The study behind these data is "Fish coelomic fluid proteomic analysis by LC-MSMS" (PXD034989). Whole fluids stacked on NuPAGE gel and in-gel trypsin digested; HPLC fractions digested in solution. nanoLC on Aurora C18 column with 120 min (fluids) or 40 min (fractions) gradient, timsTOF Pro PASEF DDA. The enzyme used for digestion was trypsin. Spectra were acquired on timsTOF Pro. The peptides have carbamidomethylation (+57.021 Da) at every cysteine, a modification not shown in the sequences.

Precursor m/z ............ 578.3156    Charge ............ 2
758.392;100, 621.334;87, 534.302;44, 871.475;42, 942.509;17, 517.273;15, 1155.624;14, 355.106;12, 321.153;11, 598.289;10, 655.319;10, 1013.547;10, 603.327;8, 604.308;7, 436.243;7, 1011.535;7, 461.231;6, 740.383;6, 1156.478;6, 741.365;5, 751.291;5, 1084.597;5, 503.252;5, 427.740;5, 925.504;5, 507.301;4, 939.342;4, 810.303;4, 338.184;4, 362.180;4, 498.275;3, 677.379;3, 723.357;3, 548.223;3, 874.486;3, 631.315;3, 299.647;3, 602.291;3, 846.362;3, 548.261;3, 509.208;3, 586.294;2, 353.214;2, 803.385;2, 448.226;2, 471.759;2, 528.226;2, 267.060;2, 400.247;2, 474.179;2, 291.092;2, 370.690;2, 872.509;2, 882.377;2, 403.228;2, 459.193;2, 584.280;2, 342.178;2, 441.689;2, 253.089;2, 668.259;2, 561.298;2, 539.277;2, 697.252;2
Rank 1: AAAALHSPVYR, probability 0.99
Modified residues: none
Precursor mass error: -2.6 ppm
Precursor neutral mass: 1154.617 Da
Order taken from the database: P8-V9, Y10-R11
Peak annotations:
  321.153 y2-NH3
  338.184 y2
  370.690 y6-H2O²⁺
  436.243 y7²⁺
  471.759 y8²⁺
  498.275 y9-H2O²⁺
  517.273 y4-NH3
  534.302 y4
  603.327 y5-H2O
  604.308 y5-NH3
  621.334 y5
  740.383 y6-H2O
  741.365 y6-NH3
  758.392 y6
  871.475 y7
  942.509 y8
  1013.547 y9
  1084.597 y10
  1155.624 precursor